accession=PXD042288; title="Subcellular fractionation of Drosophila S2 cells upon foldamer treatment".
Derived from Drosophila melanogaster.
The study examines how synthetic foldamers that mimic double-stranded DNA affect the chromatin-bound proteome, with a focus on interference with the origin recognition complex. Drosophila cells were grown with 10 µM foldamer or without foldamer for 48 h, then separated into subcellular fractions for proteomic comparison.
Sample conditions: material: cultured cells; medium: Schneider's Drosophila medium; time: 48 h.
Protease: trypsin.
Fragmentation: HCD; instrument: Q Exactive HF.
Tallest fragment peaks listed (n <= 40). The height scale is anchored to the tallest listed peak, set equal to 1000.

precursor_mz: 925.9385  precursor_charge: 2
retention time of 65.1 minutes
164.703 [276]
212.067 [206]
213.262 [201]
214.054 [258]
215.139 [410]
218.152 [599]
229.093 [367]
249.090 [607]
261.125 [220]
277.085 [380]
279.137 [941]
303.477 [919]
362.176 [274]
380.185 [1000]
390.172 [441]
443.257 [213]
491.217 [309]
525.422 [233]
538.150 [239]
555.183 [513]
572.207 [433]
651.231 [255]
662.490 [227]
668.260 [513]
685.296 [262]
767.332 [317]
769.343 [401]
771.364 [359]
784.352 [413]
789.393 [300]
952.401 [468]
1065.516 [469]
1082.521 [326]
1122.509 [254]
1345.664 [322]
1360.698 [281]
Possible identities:
1. NNNNDIVNAIM[Oxidation]ELTM[Oxidation]L	90%
Modified residues: oxidation on M11 and oxidation on M15
Chemical formula: C75H127N21O29S2
Theoretical neutral mass: 1849.8550 Da
Precursor error: +4.0 ppm
Protein: Nascent polypeptide-associated complex subunit alpha (Nacalpha, Q94518)
Protein positions: 202-217
Taxon: Drosophila melanogaster
Observed mass: 1849.862 Da
Order not fixed by the main ion series: N3-D5, N8-I10, M11-L13, M15-L16
Fragment ions:
279.137,y2
380.185,y3
769.343,y6
229.093,b2
572.207,b5
685.296,b6
784.352,b7
1082.521,b10
215.139,y2-64
261.125,y2-18
362.176,y3-18
212.067,b2-17
555.183,b5-17
668.260,b6-17
767.332,b7-17
952.401,b9-17
249.090,TM[Oxidation] internal
277.085,M[Oxidation]E internal
390.172,IM[Oxidation]E internal
491.217,M[Oxidation]ELT internal